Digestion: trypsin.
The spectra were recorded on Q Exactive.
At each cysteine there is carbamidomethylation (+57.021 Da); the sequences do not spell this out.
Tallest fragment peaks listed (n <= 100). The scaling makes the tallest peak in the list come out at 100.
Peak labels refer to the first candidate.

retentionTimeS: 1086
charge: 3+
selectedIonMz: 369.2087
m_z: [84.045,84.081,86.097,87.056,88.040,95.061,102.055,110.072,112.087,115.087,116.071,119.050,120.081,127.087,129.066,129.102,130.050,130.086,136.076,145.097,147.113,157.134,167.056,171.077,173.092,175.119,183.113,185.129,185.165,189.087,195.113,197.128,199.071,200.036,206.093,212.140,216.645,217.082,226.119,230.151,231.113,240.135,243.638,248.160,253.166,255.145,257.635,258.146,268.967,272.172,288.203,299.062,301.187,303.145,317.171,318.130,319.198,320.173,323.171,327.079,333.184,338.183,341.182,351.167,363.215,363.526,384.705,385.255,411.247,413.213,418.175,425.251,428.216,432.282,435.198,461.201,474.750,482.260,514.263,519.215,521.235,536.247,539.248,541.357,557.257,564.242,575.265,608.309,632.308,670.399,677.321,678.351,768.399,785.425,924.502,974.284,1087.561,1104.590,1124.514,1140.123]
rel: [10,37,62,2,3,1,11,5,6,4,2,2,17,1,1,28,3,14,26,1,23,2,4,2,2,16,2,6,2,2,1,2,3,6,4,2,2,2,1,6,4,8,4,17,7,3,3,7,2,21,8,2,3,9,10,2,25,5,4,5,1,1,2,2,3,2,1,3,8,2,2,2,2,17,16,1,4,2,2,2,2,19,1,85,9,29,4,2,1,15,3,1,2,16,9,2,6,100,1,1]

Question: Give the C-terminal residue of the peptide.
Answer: That is lysine (K).

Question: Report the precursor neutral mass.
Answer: With 1.00728 as the proton mass, (m/z − 1.00728) × 3 = 1104.604 Da.

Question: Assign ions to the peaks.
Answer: 147.113 = y1, 248.160 = y2, 319.198 = y3, 432.282 = y4, 216.645 = y4++, 258.146 = b2, 575.265 = b5, 129.102 = y1-H2O, 130.086 = y1-NH3, 116.071 = y2-NH3++, 301.187 = y3-H2O, 240.135 = b2-H2O, 341.182 = b3-H2O, 428.216 = b4-H2O, 557.257 = b5-H2O, 102.055 = a1, 230.151 = a2, 318.130 = int(TSE), 84.045 = imm(E-H2O), 84.081 = imm(K-NH3), 86.097 = imm(L/I)

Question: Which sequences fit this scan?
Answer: {"EKTSEVIATK": 0.99}
Probably co-isolated: YRDEIRPR [z=3] - 175.119 = y1, 272.172 = y2, 320.173 = b2, 435.198 = b3, 541.357 = y4, 564.242 = b4, 670.399 = y5, 677.321 = b5, 785.425 = y6